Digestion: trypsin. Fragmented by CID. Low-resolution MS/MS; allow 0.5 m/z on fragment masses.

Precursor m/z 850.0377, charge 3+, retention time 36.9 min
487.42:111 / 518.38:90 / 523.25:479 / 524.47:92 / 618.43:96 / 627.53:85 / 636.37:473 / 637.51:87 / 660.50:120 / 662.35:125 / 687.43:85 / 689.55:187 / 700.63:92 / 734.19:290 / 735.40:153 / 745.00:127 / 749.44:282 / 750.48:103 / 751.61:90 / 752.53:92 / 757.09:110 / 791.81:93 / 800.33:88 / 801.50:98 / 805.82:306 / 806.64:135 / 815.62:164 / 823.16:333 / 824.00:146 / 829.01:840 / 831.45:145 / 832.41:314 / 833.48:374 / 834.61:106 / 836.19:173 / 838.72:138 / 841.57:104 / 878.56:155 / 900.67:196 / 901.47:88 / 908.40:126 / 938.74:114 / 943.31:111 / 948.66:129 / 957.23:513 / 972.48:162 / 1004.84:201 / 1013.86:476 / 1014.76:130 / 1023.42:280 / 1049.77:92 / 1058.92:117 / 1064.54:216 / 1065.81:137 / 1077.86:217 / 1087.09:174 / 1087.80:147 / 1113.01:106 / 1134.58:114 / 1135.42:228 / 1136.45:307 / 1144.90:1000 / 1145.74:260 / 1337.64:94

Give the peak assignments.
[(523.25, "y4"), (636.37, "y5 +I"), (749.44, "y6 +L"), (878.56, "y7 +E"), (1064.54, "y9 +GE"), (972.48, "y16^2"), (1087.09, "y19^2 +GAT"), (1144.90, "y20^2 +D"), (833.48, "b8"), (1337.64, "b12"), (836.19, "b15^2 +FGE"), (900.67, "b16^2 +E"), (957.23, "b17^2 +L"), (1013.86, "b18^2 +I"), (1134.58, "b20^2 +KN"), (805.82, "b21^3 +M[Oxidation]"), (660.50, "b12-H2O^2"), (637.51, "y5 iso1"), (750.48, "y6 iso1"), (834.61, "b8 iso1")]

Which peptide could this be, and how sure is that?
LM[Oxidation]DGATEVKC[Carbamidomethyl]SEFGEELIKNM[Oxidation]D 99%

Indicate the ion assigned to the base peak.
m/z 1144.90 is assigned as y20^2, that is, the last 20 residues (DGATEVKCSEFGEELIKNMD), charge 2+.

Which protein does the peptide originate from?
Isocitrate dehydrogenase [NADP] (icd, P39126), residues 402 to 423.

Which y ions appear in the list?
y4, y5, y6, y7, y9, y16, y19 and y20.